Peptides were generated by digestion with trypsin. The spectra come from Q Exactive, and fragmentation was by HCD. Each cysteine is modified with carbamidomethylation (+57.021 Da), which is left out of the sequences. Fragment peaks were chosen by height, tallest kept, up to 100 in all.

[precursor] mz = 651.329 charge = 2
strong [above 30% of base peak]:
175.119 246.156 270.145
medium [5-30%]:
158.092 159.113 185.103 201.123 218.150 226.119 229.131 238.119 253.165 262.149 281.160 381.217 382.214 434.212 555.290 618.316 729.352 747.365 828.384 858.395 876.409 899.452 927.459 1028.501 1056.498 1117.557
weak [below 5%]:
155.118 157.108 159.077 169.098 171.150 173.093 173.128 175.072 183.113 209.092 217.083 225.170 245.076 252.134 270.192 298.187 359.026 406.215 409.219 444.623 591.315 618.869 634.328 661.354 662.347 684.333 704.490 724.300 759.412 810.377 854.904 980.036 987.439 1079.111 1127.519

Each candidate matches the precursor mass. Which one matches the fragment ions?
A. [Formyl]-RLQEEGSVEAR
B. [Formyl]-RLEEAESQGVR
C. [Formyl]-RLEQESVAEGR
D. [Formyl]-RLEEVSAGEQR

Candidate A: [Formyl]-RLQEEGSVEAR.

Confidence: probable
Annotated peaks:
* 175.12 = y1
* 246.16 = y2
* 618.32 = y6
* 747.37 = y7
* 876.41 = y8
* 1117.56 = y10
* 185.10 = b1
* 298.19 = b2
* 555.29 = b4
* 684.33 = b5
* 828.38 = b7
* 927.46 = b8
* 1056.50 = b9
* 1127.52 = b10
* 158.09 = y1-17
* 229.13 = y2-17
* 729.35 = y7-18
* 858.40 = y8-18
* 987.44 = y9-17
* 281.16 = b2-17
* 409.22 = b3-17
* 810.38 = b7-18
* 157.11 = a1
* 270.19 = a2
* 1028.50 = a9